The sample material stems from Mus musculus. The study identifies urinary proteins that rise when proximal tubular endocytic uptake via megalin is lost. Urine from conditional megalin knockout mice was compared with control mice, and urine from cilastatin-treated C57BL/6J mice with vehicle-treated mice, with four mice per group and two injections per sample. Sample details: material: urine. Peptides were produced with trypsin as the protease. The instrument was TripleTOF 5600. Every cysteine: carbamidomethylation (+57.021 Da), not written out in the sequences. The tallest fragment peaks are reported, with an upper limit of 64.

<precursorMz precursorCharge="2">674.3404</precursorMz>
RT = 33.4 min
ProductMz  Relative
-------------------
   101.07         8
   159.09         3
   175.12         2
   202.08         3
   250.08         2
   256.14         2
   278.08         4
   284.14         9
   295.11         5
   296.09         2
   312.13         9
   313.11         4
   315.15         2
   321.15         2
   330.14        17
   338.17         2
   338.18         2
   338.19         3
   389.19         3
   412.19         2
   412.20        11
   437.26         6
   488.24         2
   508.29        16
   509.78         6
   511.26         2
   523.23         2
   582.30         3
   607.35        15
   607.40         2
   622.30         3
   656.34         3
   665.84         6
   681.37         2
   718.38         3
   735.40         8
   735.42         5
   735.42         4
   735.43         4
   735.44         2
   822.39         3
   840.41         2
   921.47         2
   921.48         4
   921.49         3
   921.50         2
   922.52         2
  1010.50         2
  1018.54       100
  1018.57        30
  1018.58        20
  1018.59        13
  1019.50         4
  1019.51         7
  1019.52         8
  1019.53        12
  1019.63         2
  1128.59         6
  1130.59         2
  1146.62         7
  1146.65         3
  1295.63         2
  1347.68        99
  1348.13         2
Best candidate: NSQPWQVAVYR, confident, 99%
Molecular formula: C61H90N18O17 | Calculated monoisotopic mass: 1346.6731 Da | Share of listed intensity explained: 64% | Neutral mass: 1346.666 Da | Order not fixed by the main ion series: N1-S2
Marked peaks:
immonium Q	101.07
immonium W	159.09
y1	175.12
b2	202.08
int(PW-CO)	256.14
int(PW)	284.14
b3-H2O	312.13
b3-NH3	313.11
int(WQ)	315.15
y2-NH3	321.15
b3	330.14
y2	338.18
y3	437.26
y4	508.29
y8 2+	509.78
int(PWQV)	511.26
y5	607.35
prec-NH3 2+	665.84
int(PWQVAV)	681.37
y6-NH3	718.38
y6	735.42
b7-H2O	822.39
b7	840.41
y7	921.50
b9	1010.50
y8	1018.54
y9	1146.62
prec	1347.68